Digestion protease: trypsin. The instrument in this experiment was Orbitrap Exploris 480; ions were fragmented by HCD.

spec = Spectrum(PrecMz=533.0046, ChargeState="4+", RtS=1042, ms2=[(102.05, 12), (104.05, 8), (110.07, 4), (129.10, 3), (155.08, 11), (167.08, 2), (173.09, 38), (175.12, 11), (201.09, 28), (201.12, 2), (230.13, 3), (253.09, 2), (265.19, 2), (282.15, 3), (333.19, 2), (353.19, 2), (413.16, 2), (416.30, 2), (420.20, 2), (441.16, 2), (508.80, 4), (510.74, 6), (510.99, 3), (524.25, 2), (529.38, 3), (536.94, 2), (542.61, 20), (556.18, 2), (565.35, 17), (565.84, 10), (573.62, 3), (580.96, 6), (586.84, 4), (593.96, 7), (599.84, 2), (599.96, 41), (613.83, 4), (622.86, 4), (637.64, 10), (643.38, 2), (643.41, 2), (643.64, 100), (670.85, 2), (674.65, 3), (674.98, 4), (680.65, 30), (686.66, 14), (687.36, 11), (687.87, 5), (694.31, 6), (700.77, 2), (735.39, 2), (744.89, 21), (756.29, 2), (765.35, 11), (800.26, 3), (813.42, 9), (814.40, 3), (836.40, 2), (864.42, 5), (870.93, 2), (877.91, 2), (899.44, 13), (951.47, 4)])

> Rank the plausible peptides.
AEMGDHDEDISREDIIKR
Certainty: 99%

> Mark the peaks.
- 102.05: imm. E
- 104.05: imm. M
- 110.07: imm. H
- 173.09: a2
- 175.12: y1
- 201.09: b2
- 201.12: int IS
- 253.09: int DH
- 265.19: y4++
- 416.30: y3
- 508.80: y8++
- 529.38: y4
- 542.61: y13+++
- 580.96: y14+++
- 599.96: y15+++
- 622.86: y10++
- 643.64: y16+++
- 686.66: y17+++
- 744.89: y12++
- 813.42: y13++
- 870.93: y14++
- 899.44: y15++

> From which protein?
Phosphoribosylaminoimidazole-succinocarboxamide synthase (purC, F0REJ8, Cellulophaga lytica), residues 146 to 163.

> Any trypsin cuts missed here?
Count: 2. Location: after R12 and K17.